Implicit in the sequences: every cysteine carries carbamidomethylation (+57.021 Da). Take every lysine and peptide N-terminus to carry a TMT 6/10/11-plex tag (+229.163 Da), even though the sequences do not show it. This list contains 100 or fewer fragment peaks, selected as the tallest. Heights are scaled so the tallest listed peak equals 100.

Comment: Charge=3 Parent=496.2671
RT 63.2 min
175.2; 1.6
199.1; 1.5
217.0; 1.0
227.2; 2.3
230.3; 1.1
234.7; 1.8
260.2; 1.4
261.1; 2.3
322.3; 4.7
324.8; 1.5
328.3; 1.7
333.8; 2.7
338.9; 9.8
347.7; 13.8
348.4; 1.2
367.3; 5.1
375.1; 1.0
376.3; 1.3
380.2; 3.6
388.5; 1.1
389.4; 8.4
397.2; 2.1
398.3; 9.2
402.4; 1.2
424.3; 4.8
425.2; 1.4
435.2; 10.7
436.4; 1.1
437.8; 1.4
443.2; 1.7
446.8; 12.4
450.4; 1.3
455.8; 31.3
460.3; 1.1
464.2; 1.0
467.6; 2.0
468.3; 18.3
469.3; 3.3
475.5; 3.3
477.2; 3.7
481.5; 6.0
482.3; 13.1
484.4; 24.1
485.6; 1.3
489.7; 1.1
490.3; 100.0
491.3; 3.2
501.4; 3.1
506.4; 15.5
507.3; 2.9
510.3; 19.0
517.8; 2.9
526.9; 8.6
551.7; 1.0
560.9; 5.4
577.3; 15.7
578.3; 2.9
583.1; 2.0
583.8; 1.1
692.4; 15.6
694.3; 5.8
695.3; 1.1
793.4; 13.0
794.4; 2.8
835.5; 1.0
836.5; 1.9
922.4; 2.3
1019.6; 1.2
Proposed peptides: {"HTPETDAALFR": "99%"}
PTMs: only the fixed ones
Molecular formula: C63[13C]4H104N17[15N]O20
Calculated monoisotopic mass: 1485.7779 Da
Mass error: +1.1 ppm
Bond coverage: 9 of 10
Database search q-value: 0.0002
From protein: Hydrogenase maturase HydE (PAPYR_4383, M4QSW6)
Protein's organism: Paratrimastix pyriformis
Neutral mass: 1485.779 Da
Fragment annotation: 490.3 = parent-H2O(3+); 455.8 = b(6)(2+); 510.3 = y(9)(2+); 468.3 = b(2); 577.3 = y(5); 692.4 = y(6); 506.4 = y(4); 347.7 = b(4)(2+); 482.3 = b(7)-H2O(2+); 793.4 = y(7); 446.8 = b(6)-H2O(2+); 435.2 = y(3); 398.3 = b(5)(2+); 526.9 = b(8)(2+); 389.4 = b(5)-H2O(2+); 694.3 = b(4); 560.9 = y(10)(2+); 367.3 = b(1); 322.3 = y(2); 469.3 = b(2) isotope; 501.4 = y(9)-H2O(2+); 517.8 = b(8)-H2O(2+); 507.3 = y(4) isotope; 578.3 = y(5) isotope; 794.4 = y(7) isotope; 922.4 = y(8); 397.2 = y(7)(2+); 695.3 = b(4) isotope; 436.4 = y(3) isotope

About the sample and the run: Sample from Paratrimastix pyriformis. Recorded for this sample: material: cells; tmt channels: differential centrifugation subcellular fractions (LOPIT). The protease used was trypsin. These are CID spectra acquired on Orbitrap Fusion. Fragment tolerance: 0.5 m/z.